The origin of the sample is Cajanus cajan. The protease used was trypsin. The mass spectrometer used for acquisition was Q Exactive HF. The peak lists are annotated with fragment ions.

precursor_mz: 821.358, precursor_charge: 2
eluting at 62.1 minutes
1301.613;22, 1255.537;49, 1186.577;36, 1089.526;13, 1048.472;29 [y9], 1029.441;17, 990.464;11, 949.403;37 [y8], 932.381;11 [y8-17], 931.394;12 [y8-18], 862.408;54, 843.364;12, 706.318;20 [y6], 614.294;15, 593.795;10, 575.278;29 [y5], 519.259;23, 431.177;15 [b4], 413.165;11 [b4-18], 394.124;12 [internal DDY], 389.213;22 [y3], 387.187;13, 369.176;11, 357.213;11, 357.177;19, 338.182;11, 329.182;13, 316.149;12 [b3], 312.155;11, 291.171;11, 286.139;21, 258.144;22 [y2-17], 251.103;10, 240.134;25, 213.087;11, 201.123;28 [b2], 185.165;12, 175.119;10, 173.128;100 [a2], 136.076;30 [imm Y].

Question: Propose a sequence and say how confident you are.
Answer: SLDDYVENMGENQK (confidence 99%)

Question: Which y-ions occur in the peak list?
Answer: y3, y5, y6, y8 and y9.

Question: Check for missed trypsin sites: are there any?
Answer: No.